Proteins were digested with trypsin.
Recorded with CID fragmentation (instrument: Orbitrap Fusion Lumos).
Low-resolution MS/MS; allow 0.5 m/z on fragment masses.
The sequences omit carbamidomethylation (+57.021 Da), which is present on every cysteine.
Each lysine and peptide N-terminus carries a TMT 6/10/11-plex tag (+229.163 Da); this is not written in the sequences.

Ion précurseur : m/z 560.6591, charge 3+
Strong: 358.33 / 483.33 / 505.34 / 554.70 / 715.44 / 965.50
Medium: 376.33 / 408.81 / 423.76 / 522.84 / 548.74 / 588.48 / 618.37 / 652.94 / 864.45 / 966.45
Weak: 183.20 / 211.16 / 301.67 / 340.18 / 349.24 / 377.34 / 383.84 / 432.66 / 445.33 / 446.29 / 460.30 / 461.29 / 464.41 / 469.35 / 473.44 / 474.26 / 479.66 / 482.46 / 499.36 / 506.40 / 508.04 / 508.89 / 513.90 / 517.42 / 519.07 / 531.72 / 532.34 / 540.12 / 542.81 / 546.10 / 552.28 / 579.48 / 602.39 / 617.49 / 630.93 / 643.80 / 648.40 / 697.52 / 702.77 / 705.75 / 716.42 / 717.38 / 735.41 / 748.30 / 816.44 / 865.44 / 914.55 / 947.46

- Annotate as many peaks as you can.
  y1 +K at 376.33 | y2 +E at 505.34 | y3 +L at 618.37 | y4 +P at 715.44 | y5 +T at 816.44 | y5++ at 408.81 | y8++ +ASE at 552.28 | b4 at 648.40 | b5 +S at 735.41 | b6 +E at 864.45 | b7 +T at 965.50 | b7++ at 483.33 | b9++ +PL at 588.48 | b10++ +E at 652.94 | y4-H2O at 697.52 | b6-H2O++ at 423.76 | b7-H2O at 947.46 | b7-H2O++ at 474.26 | b8-H2O++ at 522.84 | y4++ or y1-H2O at 358.33 | prec-H2O+++ at 554.70 | y1 13C at 377.34 | y2 13C at 506.40 | y4 13C at 716.42 | b6 13C at 865.44 | b7 13C at 966.45

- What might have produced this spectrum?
    LSFASETPLEK (prob. 0.99)

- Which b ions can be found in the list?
  b4, b5, b6, b7, b9 and b10.

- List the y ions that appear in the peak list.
  y1, y2, y3, y4, y5 and y8.

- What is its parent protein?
  Zinc finger protein 106 (ZNF106, Q9H2Y7), residues 1314 to 1324.

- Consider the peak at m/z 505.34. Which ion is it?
  mz=505.34; ion=y2; description=the last 2 residues (EK), charge 1+